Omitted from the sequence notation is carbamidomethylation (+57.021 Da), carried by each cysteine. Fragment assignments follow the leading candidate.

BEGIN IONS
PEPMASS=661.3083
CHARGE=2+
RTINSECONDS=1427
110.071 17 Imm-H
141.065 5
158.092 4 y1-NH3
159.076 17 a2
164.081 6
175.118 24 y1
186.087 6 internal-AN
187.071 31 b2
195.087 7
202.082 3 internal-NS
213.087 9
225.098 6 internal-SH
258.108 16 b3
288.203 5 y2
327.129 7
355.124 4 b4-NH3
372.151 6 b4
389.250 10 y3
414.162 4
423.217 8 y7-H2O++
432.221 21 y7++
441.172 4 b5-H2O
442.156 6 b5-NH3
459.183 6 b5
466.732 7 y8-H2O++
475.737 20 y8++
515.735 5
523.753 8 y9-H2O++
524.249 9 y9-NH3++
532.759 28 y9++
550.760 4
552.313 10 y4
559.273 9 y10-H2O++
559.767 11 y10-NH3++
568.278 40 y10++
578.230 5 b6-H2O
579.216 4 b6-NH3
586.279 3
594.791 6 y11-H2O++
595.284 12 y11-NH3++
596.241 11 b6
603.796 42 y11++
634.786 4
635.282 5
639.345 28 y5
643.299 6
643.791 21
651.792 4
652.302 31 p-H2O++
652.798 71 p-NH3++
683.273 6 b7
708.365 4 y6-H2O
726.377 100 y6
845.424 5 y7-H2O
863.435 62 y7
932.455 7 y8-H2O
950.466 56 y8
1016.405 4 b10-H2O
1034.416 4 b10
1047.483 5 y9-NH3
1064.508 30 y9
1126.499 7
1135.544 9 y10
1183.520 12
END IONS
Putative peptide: N(+0.98)AANSHSSYTLR
Match probability: 99%
Modifications: deamidation on N1; Elemental formula: C54H84N18O21; Monoisotopic mass: 1320.6058 Da; Mass error: -2.9 ppm; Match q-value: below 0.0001

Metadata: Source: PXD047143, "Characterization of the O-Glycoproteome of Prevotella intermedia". The origin of the sample is Prevotella intermedia ATCC 25611 = DSM 20706. Experimental condition: strain: ATCC 25611. Proteins were proteolysed with trypsin. Acquisition instrument: Orbitrap Fusion Lumos.